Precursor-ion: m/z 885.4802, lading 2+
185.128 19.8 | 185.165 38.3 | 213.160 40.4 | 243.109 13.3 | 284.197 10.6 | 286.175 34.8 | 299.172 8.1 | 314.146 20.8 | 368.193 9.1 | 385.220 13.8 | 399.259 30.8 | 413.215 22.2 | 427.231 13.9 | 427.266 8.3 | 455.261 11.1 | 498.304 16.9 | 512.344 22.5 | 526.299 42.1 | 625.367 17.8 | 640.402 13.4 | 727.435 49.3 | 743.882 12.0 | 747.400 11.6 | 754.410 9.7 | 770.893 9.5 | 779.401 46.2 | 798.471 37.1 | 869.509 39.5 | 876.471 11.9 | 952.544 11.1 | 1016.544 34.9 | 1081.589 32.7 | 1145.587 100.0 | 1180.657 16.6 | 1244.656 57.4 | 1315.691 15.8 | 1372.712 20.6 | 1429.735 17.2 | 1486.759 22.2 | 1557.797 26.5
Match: LVAGGGAVEM[Oxidation]AASQLLTR[Label:13C(6)15N(4)] - very strong
Elemental formula: C68[13C]6H130N18[15N]4O25S | Share of listed intensity explained: 91% | Bond coverage: 16 of 17 | From protein: T-complex protein 1 subunit gamma (CCT3, P48605) | Species: Drosophila melanogaster | Stretches of unproven order: L1-V2
Fragment ions:
185.128 19.8 <y1> | 185.165 38.3 <a2> | 213.160 40.4 <b2> | 243.109 13.3 <AGGG internal> | 284.197 10.6 <b3> | 286.175 34.8 <y2> | 299.172 8.1 <unknown> | 314.146 20.8 <unknown> | 368.193 9.1 <unknown> | 385.220 13.8 <unknown> | 399.259 30.8 <y3> | 413.215 22.2 <unknown> | 427.231 13.9 <unknown> | 427.266 8.3 <a6> | 455.261 11.1 <b6> | 498.304 16.9 <a7> | 512.344 22.5 <y4> | 526.299 42.1 <b7> | 625.367 17.8 <b8> | 640.402 13.4 <y5> | 727.435 49.3 <y6> | 743.882 12.0 <y15(2+)> | 747.400 11.6 <y16-CH4SO(2+)> | 754.410 9.7 <b9> | 770.893 9.5 <y16-NH3(2+)> | 779.401 46.2 <y16(2+)> | 798.471 37.1 <y7> | 869.509 39.5 <y8> | 876.471 11.9 <p-H2O(2+)> | 952.544 11.1 <y9-CH4SO> | 1016.544 34.9 <y9> | 1081.589 32.7 <y10-CH4SO> | 1145.587 100.0 <y10> | 1180.657 16.6 <y11-CH4SO> | 1244.656 57.4 <y11> | 1315.691 15.8 <y12> | 1372.712 20.6 <y13> | 1429.735 17.2 <y14> | 1486.759 22.2 <y15> | 1557.797 26.5 <y16>

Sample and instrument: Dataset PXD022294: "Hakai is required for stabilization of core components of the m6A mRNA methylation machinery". The sample comes from Drosophila melanogaster. Proteolysis was carried out with trypsin. For these measurements the instrument was Q Exactive Plus and fragmentation was done by HCD.